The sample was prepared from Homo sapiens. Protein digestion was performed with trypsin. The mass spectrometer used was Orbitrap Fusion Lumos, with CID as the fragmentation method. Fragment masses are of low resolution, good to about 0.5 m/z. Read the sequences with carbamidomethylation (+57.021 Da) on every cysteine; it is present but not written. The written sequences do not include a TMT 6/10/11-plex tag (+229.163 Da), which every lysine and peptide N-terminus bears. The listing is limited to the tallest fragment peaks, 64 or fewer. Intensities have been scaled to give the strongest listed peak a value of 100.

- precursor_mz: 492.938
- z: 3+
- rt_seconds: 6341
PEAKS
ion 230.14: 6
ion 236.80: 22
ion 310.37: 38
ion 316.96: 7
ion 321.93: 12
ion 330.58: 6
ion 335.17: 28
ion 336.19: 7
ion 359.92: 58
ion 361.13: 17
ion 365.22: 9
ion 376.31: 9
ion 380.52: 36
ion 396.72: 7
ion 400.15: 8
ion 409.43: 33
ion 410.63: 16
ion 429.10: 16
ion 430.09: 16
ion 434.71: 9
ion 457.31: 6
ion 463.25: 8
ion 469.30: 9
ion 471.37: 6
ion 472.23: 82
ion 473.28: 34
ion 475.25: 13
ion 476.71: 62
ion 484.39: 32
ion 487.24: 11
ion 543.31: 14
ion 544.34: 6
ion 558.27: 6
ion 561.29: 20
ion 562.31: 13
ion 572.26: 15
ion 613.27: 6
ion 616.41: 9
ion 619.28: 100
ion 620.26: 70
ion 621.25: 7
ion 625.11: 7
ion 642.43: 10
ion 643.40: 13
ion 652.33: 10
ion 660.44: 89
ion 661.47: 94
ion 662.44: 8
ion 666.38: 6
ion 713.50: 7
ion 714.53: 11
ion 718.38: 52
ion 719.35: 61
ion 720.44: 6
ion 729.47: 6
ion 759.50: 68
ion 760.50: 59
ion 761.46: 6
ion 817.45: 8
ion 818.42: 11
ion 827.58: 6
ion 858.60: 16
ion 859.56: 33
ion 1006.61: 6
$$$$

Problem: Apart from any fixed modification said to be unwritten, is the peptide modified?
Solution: No, there is none to report.

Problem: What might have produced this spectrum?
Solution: PFSVVVFHCR (99%)

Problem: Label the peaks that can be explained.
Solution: 619.28 [y4] | 660.44 [b4] | 472.23 [y3] | 759.50 [b5] | 359.92 [y5^2+] | 718.38 [y5] | 310.37 [y4^2+] | 380.52 [b5^2+] | 473.28 [y3 isotope] | 409.43 [y6^2+] | 335.17 [y2] | 236.80 [y3^2+] | 561.29 [b3] | 858.60 [b6] | 572.26 [b8^2+] | 543.31 [b3-H2O] | 487.24 [p-H2O^3+] | 652.33 [b9^2+] | 642.43 [b4-H2O] | 817.45 [y6] | 544.34 [b3-H2O isotope]

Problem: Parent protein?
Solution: Vacuolar protein sorting-associated protein 41 homolog (VPS41, P49754), residues 806 to 815.

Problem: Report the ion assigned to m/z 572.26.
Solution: The ion observed at m/z 572.26 is b8^2+. It represents the first 8 residues (PFSVVVFH), charge 2+.

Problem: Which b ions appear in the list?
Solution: b3, b4, b5, b6, b8 and b9.

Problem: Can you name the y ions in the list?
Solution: y2, y3, y4, y5 and y6.